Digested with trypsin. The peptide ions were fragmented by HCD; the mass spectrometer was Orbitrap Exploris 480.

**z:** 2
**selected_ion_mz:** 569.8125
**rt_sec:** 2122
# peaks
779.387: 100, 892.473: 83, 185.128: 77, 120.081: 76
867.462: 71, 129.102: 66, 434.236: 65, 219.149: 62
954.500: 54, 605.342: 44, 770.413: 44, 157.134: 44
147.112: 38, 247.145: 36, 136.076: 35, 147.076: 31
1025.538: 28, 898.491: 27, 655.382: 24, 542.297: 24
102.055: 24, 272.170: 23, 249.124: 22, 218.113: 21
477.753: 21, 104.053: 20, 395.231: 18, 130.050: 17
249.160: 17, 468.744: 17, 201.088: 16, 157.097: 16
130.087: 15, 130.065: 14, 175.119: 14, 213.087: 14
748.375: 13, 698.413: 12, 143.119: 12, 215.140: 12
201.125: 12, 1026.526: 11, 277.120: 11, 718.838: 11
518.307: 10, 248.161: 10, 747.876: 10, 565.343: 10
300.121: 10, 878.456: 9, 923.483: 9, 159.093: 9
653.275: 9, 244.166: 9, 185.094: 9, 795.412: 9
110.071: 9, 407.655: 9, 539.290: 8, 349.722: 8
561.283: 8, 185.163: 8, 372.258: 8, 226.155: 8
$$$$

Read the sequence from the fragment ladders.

The precursor, m/z 569.8125 with charge state 2+, has neutral mass 1137.610 Da.

The y ladder begins at 19.018 (water plus a proton) and is read from the C-terminus:
y1 147.112: +128.094 = K
y2 248.161: +101.049 = T
y3 395.231: +147.070 = F
y4 542.297: +147.066 = F
y5 655.382: +113.085 = L/I
y6 770.413: +115.031 = D
y7 867.462: +97.049 = P
y8 954.500: +87.038 = S
y9 1025.538: +71.038 = A
Gap between the last y ion and the whole peptide (MH+): 113.08 = L/I

Answer: the peptide is LASPDIFFTK, with calculated mass 1137.607 Da. The mass differences alone cannot distinguish L from I.

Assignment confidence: secure
Ion assignments: b2 185.128; imm(F) 120.081; y7 867.462; y1-H2O 129.102; y7++ 434.236; y8 954.500; y6 770.413; a2 157.134; y1 147.112; y9 1025.538; y5 655.382; y4 542.297; y8++ 477.753; y3 395.231; y8-H2O++ 468.744; y1-NH3 130.087; y2 248.161; int SPD 300.121; a3 244.166